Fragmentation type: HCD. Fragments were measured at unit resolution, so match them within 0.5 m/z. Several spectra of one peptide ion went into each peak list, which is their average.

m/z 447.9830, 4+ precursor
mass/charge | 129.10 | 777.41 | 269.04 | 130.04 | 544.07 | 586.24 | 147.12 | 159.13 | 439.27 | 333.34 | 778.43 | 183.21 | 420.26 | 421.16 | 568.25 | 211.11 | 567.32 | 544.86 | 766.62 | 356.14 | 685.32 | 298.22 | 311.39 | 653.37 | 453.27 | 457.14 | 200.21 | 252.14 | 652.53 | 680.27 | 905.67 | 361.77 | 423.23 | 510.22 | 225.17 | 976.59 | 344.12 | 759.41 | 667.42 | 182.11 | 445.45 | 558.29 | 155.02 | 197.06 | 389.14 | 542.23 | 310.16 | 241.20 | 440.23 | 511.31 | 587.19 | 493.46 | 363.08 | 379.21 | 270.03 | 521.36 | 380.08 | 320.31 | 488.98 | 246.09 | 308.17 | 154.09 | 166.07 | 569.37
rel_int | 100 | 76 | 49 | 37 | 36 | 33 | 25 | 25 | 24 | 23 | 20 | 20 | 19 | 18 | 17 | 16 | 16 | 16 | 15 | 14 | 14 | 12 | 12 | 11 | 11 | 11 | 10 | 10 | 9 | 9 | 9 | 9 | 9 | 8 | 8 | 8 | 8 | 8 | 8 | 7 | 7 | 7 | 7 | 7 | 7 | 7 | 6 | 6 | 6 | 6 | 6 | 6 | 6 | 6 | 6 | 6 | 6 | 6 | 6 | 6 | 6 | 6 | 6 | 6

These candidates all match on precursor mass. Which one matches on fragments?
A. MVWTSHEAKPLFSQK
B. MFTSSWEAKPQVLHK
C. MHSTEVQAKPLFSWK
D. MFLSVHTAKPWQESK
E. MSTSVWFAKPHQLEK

Answer: C
Matches (b and y ions) = 3 for A, 4 for B, 17 for C, 5 for D and 5 for E.

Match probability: 99%
Assignments:
147.12 → y1
333.34 → y2
420.26 → y3
567.32 → y4
680.27 → y5
777.41 → y6
905.67 → y7
453.27 → y7++
976.59 → y8
488.98 → y8++
269.04 → b2
356.14 → b3
457.14 → b4
586.24 → b5
685.32 → b6
129.10 → y1-H2O
759.41 → y6-H2O
544.07 → y9-H2O++
568.25 → b5-H2O
241.20 → a2
558.29 → a5
159.13 → W immonium
569.37 → b5-H2O M+1
587.19 → b5 M+1
778.43 → y6 M+1